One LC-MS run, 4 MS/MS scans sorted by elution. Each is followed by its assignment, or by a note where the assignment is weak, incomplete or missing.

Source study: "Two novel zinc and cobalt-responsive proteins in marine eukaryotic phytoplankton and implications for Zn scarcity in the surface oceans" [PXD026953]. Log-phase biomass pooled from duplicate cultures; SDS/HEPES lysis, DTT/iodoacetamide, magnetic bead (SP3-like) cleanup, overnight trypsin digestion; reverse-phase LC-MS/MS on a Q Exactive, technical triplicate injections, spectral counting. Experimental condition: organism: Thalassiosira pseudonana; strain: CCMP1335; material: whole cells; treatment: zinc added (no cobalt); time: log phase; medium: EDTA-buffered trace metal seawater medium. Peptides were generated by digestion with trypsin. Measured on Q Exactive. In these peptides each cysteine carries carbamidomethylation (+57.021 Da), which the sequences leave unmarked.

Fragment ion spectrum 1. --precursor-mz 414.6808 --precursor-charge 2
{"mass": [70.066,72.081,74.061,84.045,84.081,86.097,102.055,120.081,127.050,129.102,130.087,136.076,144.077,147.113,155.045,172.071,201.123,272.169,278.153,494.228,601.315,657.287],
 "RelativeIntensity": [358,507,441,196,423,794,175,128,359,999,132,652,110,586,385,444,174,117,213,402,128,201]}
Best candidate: GNYSEMK
How sure: 85%
Chemical formula: C34H53N9O13S | Calculated monoisotopic mass: 827.3484 Da | Precursor error: -1.6 ppm | Cleavages seen: 4 of 6 | Neutral mass: 827.347 Da
Ions assigned:
mz,ion
147.113,y1
278.153,y2
494.228,y4
657.287,y5
172.071,b2
129.102,y1-H2O
130.087,y1-NH3
155.045,b2-NH3
144.077,a2
84.045,immonium E-H2O
84.081,immonium K-NH3
102.055,immonium E
136.076,immonium Y

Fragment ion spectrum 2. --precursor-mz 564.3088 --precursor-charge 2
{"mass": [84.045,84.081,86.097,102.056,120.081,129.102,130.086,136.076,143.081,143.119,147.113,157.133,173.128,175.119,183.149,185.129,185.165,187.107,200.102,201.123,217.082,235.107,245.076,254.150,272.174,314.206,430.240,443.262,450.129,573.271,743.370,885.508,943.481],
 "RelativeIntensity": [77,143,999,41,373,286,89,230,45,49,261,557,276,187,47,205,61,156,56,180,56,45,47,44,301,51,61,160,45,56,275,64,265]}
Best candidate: AISLGLDEGPR
How sure: 65%
Neutral mass: 1126.603 Da
Ions assigned:
mz,ion
175.119,y1
272.174,y2
573.271,y5
743.370,y7
943.481,y9
185.129,b2
254.150,b3-H2O
157.133,a2
173.128,internal IS-CO
201.123,internal IS
217.082,internal DE-CO
245.076,internal DE
314.206,internal ISL
84.045,immonium E-H2O
86.097,immonium L/I
102.056,immonium E

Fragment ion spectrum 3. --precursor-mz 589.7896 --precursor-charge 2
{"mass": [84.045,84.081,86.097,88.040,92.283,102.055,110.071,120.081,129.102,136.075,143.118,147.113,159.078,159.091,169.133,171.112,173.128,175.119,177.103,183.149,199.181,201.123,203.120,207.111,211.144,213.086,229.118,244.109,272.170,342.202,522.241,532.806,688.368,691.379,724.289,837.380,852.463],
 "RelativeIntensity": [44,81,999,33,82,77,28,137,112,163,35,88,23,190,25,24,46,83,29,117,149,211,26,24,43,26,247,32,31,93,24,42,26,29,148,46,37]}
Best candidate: DLLLSDMESR
How sure: 80%
Neutral mass: 1177.565 Da
Ions assigned:
mz,ion
175.119,y1
522.241,y4
724.289,y6
837.380,y7
229.118,b2
342.202,b3
88.040,a1
201.123,a2
84.045,immonium E-H2O
86.097,immonium L/I
102.055,immonium E

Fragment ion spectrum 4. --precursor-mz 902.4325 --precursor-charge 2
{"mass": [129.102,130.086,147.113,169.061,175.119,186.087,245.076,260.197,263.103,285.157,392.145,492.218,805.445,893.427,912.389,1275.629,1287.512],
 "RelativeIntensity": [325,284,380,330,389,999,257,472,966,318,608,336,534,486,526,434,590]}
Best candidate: no peptide assigned
Neutral mass: 1802.850 Da